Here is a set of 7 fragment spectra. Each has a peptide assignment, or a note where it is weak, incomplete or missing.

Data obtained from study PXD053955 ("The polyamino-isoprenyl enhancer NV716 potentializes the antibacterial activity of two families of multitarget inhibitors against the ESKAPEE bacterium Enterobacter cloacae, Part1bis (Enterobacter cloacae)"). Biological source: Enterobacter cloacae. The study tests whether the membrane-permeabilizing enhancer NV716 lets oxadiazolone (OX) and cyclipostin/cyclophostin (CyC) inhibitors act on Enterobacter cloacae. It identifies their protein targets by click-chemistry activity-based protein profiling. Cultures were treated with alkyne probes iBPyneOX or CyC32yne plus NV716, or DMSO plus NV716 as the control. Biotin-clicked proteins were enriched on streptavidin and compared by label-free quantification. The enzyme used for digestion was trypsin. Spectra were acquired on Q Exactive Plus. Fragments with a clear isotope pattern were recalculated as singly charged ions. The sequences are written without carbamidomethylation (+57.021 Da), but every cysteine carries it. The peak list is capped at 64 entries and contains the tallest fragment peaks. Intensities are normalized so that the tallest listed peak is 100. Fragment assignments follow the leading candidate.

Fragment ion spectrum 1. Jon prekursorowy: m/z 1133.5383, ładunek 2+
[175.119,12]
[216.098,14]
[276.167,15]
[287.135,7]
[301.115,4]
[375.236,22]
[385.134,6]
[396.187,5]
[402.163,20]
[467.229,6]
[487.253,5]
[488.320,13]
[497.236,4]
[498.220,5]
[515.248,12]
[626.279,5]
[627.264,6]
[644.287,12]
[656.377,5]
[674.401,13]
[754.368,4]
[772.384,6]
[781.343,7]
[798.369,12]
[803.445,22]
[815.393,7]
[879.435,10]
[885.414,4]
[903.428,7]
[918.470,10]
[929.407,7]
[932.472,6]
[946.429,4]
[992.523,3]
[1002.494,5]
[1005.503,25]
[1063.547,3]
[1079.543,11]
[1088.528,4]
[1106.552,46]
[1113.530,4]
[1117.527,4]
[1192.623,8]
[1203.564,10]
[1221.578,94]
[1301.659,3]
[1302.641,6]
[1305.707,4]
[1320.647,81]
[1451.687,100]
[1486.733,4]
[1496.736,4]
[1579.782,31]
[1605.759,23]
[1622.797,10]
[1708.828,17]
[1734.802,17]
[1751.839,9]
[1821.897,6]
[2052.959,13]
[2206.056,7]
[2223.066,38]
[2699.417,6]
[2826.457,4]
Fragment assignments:
ion	m/z
y12+	1451.69
y10+	1221.58
y11+	1320.65
y9+	1106.55
y8+	1005.50
y13-NH3+	1605.76
y6+	803.45
y3+	375.24
b4+	402.16
y14-NH3+	1734.80
y2+	276.17
b2+	216.10
y5+	674.40
y4+	488.32
b5+	515.25
y1+	175.12
b6+	644.29
b7-NH3+	798.37
y7+	918.47
y13+	1622.80
y10-H2O+	1203.56
y14+	1751.84
b8-NH3+	929.41
b3+	287.14
b7+	815.39
b6-NH3+	627.26
y11-H2O+	1302.64
b4-NH3+	385.13
b6-H2O+	626.28
a5+	487.25
b5-NH3+	498.22
b8+	946.43
b5-H2O+	497.24
int NAD	301.12
What it could be:
1) TNADLEK[+43.0058]MVDTSDEWIVTR (strong, 90%)
Theoretical neutral mass: 2265.0583 Da
Matched intensity: 73%
Organism: Enterobacter cloacae
Observed mass: 2265.062 Da

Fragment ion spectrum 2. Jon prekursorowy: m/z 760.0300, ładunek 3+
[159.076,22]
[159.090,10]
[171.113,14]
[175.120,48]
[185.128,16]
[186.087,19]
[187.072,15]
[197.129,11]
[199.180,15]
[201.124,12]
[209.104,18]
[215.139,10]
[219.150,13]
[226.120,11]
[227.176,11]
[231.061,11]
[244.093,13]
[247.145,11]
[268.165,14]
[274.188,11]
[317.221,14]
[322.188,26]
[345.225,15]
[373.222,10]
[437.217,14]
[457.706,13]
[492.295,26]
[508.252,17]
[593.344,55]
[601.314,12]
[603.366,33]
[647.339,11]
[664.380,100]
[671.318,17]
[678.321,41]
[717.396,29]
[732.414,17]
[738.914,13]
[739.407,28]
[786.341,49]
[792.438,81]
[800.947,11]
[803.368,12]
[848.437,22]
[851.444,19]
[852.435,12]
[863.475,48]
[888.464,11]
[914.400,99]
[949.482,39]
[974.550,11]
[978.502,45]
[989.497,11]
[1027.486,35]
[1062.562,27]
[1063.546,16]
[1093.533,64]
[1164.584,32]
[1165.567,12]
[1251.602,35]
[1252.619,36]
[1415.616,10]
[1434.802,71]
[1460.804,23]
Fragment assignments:
ion	m/z
y6+	664.38
b8+	914.40
y7+	792.44
y10+	1093.53
y5+	593.34
b7+	786.34
y8+	863.48
y1+	175.12
y9+	978.50
y12+	1251.60
b9+	1027.49
y4+	492.30
b3+	322.19
int SA	159.08
b6+	671.32
b5+	508.25
b2+	185.13
y3+	345.23
int DA	187.07
b4+	437.22
int AV	171.11
b8++	457.71
int N[+0.9840]Q	244.09
int LS	201.12
y2+	274.19
int DD	231.06
b13+	1415.62
What it could be:
1) AIHDAYN[+0.9840]QLSADDAQATFAVR (very strong, 98%)
Theoretical neutral mass: 2277.0662 Da
Matched intensity: 56%
Organism: Enterobacter cloacae
Observed mass: 2277.068 Da

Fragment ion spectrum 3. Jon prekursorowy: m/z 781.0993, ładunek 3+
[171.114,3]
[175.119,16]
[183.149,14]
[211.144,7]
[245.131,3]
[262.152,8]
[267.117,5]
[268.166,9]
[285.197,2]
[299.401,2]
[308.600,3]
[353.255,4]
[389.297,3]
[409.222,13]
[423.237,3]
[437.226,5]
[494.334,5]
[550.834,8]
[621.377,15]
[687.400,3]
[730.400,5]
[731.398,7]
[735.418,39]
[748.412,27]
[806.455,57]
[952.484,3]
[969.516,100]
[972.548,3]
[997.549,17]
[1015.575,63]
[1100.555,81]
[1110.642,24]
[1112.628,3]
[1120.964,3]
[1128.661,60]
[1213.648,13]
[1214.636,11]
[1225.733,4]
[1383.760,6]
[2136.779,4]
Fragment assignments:
ion	m/z
y8+	969.52
y9+	1100.56
b9+	1015.58
b10+	1128.66
y7+	806.46
y6+	735.42
b6+	748.41
b10-H2O+	1110.64
b9-H2O+	997.55
y1+	175.12
y5+	621.38
int IP-CO	183.15
y3+	409.22
y10+	1213.65
int PIG	268.17
y2+	262.15
int IP	211.14
y12+	1383.76
b6-H2O+	730.40
int PIGLL	494.33
b3+	437.23
b7++	423.24
y8-NH3+	952.48
int LM	245.13
int IG	171.11
What it could be:
1) QK[+43.0058]HPTIPIGLLMYANLVFSR (strong, 90%)
Theoretical neutral mass: 2340.2776 Da
Matched intensity: 90%
Organism: Enterobacter cloacae
Observed mass: 2340.276 Da

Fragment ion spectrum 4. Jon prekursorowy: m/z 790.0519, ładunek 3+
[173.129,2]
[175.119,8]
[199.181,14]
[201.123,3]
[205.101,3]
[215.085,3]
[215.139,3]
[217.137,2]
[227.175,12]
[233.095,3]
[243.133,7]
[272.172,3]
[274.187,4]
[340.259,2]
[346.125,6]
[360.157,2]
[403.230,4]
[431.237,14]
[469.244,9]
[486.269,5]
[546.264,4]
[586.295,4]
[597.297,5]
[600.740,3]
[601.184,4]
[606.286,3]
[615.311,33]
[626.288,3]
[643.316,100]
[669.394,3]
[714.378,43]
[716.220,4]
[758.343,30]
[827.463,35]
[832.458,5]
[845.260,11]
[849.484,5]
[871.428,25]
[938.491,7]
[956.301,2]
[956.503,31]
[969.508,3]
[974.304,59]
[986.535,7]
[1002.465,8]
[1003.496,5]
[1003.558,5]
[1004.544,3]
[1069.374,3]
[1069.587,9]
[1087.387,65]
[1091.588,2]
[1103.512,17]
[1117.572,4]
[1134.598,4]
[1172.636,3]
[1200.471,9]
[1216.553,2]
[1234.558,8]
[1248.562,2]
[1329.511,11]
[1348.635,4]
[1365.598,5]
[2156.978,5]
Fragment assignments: nothing assigned
What it could be: none found
Observed mass: 2367.134 Da

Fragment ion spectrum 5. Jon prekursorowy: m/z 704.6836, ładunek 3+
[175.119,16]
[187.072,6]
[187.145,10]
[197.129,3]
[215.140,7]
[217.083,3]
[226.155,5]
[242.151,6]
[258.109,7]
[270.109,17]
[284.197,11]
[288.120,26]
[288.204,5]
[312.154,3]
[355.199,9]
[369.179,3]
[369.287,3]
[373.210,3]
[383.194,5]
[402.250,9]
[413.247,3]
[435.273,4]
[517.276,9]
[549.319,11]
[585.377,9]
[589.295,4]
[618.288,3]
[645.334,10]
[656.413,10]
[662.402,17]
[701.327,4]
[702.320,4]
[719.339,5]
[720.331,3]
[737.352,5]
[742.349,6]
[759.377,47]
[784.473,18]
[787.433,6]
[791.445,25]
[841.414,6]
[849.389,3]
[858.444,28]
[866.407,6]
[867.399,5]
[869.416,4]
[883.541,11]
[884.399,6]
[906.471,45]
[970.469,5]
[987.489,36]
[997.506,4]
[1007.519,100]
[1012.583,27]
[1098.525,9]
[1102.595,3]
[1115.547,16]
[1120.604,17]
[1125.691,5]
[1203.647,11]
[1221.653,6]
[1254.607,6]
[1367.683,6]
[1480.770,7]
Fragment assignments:
ion	m/z
y6+	759.38
y8+	987.49
y7+	858.44
y1+	175.12
y9+	1115.55
y5+	645.33
y4+	517.28
y3+	402.25
y9-NH3+	1098.53
y7-NH3+	841.41
b7-H2O+	866.41
b10+	1254.61
y6-NH3+	742.35
b7-NH3+	867.40
y8-NH3+	970.47
b6+	737.35
b6-H2O+	719.34
b8+	997.51
b6++	369.18
b5-H2O+	618.29
What it could be:
1) K[+43.0058]VDYSTFLQEVNQDQVR (moderate, 65%)
2) [+43.0058]-KVDYSTFLQEVNQDQVR (very weak, 20%)
3) another sequence or form (very weak, 15%)
Same sequence; the site is what is uncertain.
Observed mass: 2111.029 Da

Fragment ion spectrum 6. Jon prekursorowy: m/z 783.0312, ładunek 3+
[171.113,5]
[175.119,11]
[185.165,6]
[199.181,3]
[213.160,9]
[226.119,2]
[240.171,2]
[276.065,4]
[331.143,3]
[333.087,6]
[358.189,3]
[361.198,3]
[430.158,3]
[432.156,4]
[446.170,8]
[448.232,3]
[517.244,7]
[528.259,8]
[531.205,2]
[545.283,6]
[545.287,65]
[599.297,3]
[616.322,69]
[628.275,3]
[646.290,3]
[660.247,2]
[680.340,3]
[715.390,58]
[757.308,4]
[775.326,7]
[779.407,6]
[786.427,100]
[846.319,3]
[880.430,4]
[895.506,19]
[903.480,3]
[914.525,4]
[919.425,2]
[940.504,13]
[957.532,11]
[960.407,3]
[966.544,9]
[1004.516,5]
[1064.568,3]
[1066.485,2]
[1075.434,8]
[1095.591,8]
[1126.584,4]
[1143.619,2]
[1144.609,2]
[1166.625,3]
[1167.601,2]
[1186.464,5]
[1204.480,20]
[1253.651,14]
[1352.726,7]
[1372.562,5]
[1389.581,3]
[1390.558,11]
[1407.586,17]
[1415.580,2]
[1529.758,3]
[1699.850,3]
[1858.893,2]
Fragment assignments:
ion	m/z
y1+	175.12
b7+	779.41
y2+	361.20
b6+	680.34
y8+	1066.49
y7+	919.43
What it could be:
1) HLSVENVPGSMEFDLDTNWR at M+1 (weak, 40%)
2) another sequence or form (weak, 60%)
Observed mass: 2346.072 Da (M+1 peak)

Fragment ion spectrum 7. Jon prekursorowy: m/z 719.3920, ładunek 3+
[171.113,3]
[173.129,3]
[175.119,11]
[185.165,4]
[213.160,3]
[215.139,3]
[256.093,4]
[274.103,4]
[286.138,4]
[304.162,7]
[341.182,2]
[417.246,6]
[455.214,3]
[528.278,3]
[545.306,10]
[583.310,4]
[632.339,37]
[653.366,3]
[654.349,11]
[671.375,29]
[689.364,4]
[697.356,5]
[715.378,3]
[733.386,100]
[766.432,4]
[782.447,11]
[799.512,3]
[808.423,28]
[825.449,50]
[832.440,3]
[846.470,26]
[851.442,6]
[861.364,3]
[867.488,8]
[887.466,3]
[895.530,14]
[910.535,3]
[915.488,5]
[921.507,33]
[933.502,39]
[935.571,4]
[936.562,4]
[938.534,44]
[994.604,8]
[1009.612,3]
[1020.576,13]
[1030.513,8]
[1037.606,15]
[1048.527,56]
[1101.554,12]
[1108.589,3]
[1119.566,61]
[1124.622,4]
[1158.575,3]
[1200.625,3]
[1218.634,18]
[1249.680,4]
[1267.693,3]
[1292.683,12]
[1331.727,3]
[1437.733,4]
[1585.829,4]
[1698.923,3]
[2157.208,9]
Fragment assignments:
ion	m/z
y6+	733.39
y10+	1119.57
y9+	1048.53
b7+	825.45
b8+	938.53
y8+	933.50
y5+	632.34
b8-NH3+	921.51
b7-NH3+	808.42
y7+	846.47
y11+	1218.63
b9+	1037.61
b9-NH3+	1020.58
y10-H2O+	1101.55
b12-H2O+	1292.68
y1+	175.12
b6+	654.35
y4+	545.31
y9-H2O+	1030.51
y2+	304.16
y3+	417.25
y8-H2O+	915.49
int PELDAK[+43.0058]	697.36
b5+	583.31
int ADS	274.10
int VAD	286.14
int LV-CO	185.17
int ADS-H2O	256.09
a8+	910.54
int PELD	455.21
y11-H2O+	1200.63
int VA	171.11
y12+	1331.73
int LV	213.16
a9+	1009.61
y6-H2O+	715.38
int IT	215.14
y4-NH3+	528.28
What it could be:
1) KPELDAK[+43.0058]LVADSITSQLER (strong, 90%)
Theoretical neutral mass: 2155.1485 Da
Matched intensity: 81%
Organism: Enterobacter cloacae
Observed mass: 2155.154 Da